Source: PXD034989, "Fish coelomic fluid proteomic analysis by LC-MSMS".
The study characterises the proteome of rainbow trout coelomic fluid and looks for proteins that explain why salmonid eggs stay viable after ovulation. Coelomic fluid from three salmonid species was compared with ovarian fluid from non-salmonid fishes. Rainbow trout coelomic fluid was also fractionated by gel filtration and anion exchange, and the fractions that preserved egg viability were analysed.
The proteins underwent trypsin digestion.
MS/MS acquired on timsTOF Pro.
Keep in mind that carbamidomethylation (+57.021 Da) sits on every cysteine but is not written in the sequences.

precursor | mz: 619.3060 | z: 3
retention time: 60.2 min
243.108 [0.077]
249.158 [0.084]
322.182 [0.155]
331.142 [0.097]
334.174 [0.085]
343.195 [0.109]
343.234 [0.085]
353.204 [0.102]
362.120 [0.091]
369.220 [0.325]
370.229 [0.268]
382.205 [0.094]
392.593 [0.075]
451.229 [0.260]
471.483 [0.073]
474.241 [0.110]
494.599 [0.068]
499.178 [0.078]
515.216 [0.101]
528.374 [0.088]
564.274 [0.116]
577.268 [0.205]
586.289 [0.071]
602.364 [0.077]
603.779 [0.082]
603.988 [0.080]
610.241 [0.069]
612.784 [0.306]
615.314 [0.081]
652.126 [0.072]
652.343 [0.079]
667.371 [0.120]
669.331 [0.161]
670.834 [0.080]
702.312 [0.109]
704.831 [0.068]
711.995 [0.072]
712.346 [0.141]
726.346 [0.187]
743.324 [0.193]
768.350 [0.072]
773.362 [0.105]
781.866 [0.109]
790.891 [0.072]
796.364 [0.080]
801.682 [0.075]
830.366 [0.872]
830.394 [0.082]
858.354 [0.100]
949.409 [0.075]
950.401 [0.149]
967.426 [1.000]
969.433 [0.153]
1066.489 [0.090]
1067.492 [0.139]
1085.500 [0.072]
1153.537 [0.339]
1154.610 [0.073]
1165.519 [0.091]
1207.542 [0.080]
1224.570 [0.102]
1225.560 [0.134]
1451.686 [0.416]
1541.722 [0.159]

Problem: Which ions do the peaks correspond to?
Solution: 243.108 (int. GAN), 249.158 (a_2), 322.182 (y_2), 334.174 (b_3), 451.229 (y_3), 577.268 (y_9++), 603.779 (y_10-H2O++), 612.784 (y_10++), 615.314 (b_6-NH3), 669.331 (y_11++), 726.346 (y_12++), 743.324 (y_5), 781.866 (y_14-NH3++), 830.366 (y_6), 949.409 (y_7-H2O), 950.401 (y_7-NH3), 967.426 (y_7), 1066.489 (y_8), 1153.537 (y_9), 1207.542 (y_10-NH3), 1224.570 (y_10), 1451.686 (y_12)

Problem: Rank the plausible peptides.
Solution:
1. YLGANLASVHSYEEFR, 99%

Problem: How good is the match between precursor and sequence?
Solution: +3.3 ppm, based on a calculated m/z of 619.3040.